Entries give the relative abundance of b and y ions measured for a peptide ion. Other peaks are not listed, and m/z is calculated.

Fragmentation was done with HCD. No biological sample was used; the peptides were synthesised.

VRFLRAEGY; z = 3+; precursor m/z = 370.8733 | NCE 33
182.081[5552] y1
239.103[848] y2
256.177[974] b2
336.719[4658] b5++
372.237[1683] b6++
403.245[774] b3
436.759[10000] b7++
465.269[6230] b8++
516.329[1246] b4

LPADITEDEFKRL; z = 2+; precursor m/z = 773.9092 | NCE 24
211.144[1105] b2
282.181[595] b3
288.203[837] y2
397.208[2347] b4
416.298[249] y3
510.292[1368] b5
519.267[49] y8++
563.366[432] y4
575.809[368] y9++
611.340[262] b6
633.322[590] y10++
668.841[978] y11++
692.409[1021] y5
708.362[1479] b12++
717.367[10000] y12++
740.383[296] b7
807.436[728] y6
855.409[522] b8
936.479[765] y7
984.452[144] b9
1037.526[2322] y8
1131.520[104] b10
1150.610[870] y9
1259.615[166] b11
1265.637[640] y10
1336.674[1101] y11
1433.727[184] y12

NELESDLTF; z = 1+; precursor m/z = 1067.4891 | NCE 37
166.086[396] y1
244.093[10000] b2
267.134[738] y2
357.177[5522] b3
380.218[50] y3
486.219[636] b4
573.251[132] b5
688.278[129] b6

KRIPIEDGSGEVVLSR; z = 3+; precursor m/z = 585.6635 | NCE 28
175.119[1526] y1
237.655[452] y4++
248.174[453] b4++
262.151[2292] y2
285.203[521] b2
287.190[507] y5++
304.716[1459] b5++
369.237[2544] b6++
375.235[5552] y3
398.287[878] b3
426.751[6133] b7++
455.261[1566] b8++
474.303[10000] y4
498.777[3474] b9++
509.762[539] y10++
527.288[1614] b10++
573.372[7603] y5
591.809[7222] b11++
608.424[1969] b5
641.344[4187] b12++
679.352[670] y13++
690.878[1592] b13++
702.414[2610] y6
737.467[2593] b6
759.436[6509] y7
846.468[3120] y8
852.494[1481] b7
903.489[3604] y9
909.515[1183] b8
996.547[903] b9
1018.516[2861] y10
1147.559[1237] y11
1182.611[1147] b11

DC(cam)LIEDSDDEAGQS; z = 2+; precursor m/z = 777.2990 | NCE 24
234.108[1181] y2
276.065[3589] b2
291.130[1298] y3
362.167[1311] y4
389.149[10000] b3
502.233[4194] b4
631.276[2776] b5
746.303[1040] b6
833.335[897] b7
923.322[954] y9
1052.365[1288] y10
1165.449[816] y11
1192.431[2214] b10
1263.468[1757] b11

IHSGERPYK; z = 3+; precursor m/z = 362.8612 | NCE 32
147.113[10000] y1
251.150[6060] b2
310.176[1803] y2
375.201[1800] y6++
407.229[3539] y3
418.717[6642] y7++
487.246[3954] y8++
563.330[2048] y4
749.394[6252] y6
836.426[8705] y7